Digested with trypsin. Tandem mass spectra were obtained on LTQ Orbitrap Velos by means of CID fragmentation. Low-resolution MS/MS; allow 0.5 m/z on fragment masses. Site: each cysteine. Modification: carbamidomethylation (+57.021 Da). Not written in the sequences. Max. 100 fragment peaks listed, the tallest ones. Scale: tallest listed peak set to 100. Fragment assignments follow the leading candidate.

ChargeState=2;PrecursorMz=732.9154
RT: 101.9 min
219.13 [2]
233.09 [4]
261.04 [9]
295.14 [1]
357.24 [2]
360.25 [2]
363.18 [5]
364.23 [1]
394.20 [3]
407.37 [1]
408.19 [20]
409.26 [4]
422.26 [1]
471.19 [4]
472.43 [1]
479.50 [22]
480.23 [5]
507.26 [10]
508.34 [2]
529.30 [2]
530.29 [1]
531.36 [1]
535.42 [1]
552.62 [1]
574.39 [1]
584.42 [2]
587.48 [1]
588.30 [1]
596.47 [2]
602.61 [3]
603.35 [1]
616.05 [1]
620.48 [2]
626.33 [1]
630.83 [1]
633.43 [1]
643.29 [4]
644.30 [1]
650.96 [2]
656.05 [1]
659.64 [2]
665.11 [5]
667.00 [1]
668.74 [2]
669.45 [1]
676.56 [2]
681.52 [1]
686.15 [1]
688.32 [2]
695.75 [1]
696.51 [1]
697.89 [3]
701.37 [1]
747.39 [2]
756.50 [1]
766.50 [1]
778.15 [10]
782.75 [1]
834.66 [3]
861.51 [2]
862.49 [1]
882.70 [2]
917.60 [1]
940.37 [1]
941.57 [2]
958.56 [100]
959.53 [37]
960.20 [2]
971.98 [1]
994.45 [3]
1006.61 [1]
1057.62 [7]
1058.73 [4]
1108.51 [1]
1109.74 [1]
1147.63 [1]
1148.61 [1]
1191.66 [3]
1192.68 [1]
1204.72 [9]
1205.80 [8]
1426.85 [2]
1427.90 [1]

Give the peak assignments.
ion	m/z
y8	958.56
y8 isotope	959.53
b3	408.19
b4	507.26
y10	1204.72
b2	261.04
y10 isotope	1205.80
y9	1057.62
y8 2+	480.23
a2	233.09
y4	471.19
y9 isotope	1058.73
b3 isotope	409.26
b8	994.45
y5	584.42
y9 2+	529.30
b4 isotope	508.34

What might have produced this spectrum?
LFFVPNYINPLK - very high